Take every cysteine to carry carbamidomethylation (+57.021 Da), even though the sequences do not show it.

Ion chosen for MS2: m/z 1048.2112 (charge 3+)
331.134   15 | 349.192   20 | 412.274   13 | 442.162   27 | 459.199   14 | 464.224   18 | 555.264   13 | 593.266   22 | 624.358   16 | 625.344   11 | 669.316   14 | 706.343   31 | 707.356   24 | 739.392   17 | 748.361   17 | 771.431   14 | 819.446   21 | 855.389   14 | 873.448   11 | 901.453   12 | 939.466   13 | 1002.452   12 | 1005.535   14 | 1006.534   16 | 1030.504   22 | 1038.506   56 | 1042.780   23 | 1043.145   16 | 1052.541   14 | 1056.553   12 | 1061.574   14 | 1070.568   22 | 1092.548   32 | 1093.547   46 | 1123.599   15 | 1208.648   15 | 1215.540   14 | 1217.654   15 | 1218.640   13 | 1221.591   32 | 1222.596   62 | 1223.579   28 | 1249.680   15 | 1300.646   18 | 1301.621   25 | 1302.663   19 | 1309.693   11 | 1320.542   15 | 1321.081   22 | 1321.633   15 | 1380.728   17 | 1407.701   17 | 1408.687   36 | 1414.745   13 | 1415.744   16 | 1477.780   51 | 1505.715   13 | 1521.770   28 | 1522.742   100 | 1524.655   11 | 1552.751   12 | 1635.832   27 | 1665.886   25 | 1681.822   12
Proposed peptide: VLLDAVCNHLNLVEGDYFGLEFPDHKK
Est. probability: 60%
Precursor neutral mass: 3141.612 Da
Matched peaks: 412.27 [y(3)]; 624.36 [y(5)]; 748.36 [y(12)^2+]; 771.43 [b(7)]; 873.45 [b(16)-NH3^2+]; 1052.54 [y(9)-H2O]; 1070.57 [y(9)]; 1217.65 [y(10)]; 1380.73 [y(11)]; 1552.75 [y(13)]; 1681.82 [y(14)]

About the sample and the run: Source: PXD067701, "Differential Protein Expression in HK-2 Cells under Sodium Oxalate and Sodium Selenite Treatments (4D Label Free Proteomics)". The material is from Homo sapiens. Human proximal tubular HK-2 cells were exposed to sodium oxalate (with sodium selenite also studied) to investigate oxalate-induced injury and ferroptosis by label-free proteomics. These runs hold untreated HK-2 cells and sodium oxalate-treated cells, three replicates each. Conditions of this sample: strain: HK-2; material: cells. The peptides come from proteins digested with trypsin. Instrument = Q Exactive; fragmentation = HCD.